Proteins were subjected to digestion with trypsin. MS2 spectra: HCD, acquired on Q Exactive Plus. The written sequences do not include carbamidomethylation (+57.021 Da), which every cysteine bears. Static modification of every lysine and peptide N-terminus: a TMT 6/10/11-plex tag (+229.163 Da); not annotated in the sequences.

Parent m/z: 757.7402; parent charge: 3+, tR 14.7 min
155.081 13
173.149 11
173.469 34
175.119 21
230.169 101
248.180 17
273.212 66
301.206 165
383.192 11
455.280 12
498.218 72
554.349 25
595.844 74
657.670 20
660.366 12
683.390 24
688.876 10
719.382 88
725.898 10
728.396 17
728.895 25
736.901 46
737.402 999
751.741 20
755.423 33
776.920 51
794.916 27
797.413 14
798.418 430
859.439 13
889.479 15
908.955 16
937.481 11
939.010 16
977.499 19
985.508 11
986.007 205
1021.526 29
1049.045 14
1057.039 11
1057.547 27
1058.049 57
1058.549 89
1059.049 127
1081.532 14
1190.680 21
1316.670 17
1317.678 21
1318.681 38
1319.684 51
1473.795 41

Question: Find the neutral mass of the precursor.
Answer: Neutral mass: 2270.199 Da; formula: (m/z − 1.00728) × 3.

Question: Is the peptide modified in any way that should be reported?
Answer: No, none.

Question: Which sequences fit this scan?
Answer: APGVEDPGEGGKPGAVYGR, 99%

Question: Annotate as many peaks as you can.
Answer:
737.40 y(13) 2+
798.42 b(6)
986.01 y(18) 2+
301.21 b(1)
230.17 cleaved tag
719.38 y(7)
595.84 y(10) 2+
498.22 internal PGVED
273.21 a(1)
776.92 b(12) 2+
1473.80 y(13)
755.42 internal PGEGGK
794.92 y(14) 2+
728.90 y(13)-NH3 2+
554.35 b(4)
683.39 b(5)
1190.68 y(10)
175.12 y(1)
657.67 y(18) 3+
751.74 prec-H2O 3+
977.50 y(18)-NH3 2+
728.40 y(13)-H2O 2+
939.01 b(16) 2+
889.48 b(15) 2+
1049.05 b(18) 2+
1081.53 b(9)
155.08 internal PG
859.44 y(15) 2+
455.28 b(3)
660.37 y(11) 2+
937.48 y(17) 2+
383.19 internal PGVE
688.88 y(12) 2+